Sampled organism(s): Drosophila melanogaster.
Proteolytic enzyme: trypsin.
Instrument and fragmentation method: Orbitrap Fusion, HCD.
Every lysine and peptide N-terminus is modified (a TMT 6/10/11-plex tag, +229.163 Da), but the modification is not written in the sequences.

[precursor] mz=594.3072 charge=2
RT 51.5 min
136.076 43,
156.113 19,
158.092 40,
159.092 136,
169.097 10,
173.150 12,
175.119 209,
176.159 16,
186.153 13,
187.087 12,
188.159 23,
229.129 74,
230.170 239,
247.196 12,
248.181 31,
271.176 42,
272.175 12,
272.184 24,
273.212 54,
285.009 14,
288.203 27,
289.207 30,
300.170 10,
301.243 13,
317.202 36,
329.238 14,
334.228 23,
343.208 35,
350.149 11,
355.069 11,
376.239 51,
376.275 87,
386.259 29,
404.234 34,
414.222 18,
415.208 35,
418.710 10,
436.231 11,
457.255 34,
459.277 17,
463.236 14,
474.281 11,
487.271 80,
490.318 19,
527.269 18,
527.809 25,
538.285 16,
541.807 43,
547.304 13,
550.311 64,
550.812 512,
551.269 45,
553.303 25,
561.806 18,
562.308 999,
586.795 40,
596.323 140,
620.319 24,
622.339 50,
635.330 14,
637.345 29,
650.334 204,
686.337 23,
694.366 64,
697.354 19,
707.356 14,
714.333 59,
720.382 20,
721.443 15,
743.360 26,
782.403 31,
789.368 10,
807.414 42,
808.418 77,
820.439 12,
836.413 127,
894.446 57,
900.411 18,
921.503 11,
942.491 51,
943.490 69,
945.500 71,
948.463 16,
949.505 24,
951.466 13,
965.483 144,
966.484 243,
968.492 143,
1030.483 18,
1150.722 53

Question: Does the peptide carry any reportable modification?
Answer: Yep: oxidation on M3.

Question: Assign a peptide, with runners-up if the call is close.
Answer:
1. SSM(+15.99)YWLR: high

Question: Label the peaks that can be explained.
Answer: 136.076 -> Y immonium | 158.092 -> y1-NH3 | 159.092 -> W immonium | 175.119 -> y1 | 230.170 -> cleaved tag | 271.176 -> y2-NH3 | 288.203 -> y2 | 289.207 -> a1 | 317.202 -> b1 | 376.239 -> a2 | 404.234 -> b2 | 457.255 -> y3-NH3 | 474.281 -> y3 | 487.271 -> b3-CH4SO | 551.269 -> b3 | 562.308 -> parent-CH4SO²⁺ | 620.319 -> y4-NH3 | 637.345 -> y4 | 650.334 -> b4-CH4SO | 686.337 -> a4 | 714.333 -> b4 | 720.382 -> y5-CH4SO | 807.414 -> y6-CH4SO | 836.413 -> b5-CH4SO | 900.411 -> b5

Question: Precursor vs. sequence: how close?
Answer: The deviation from the calculated m/z of 594.3077 is -0.8 ppm.

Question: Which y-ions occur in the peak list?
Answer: y1, y2, y3 and y4.

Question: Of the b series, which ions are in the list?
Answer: b1, b2, b3, b4 and b5.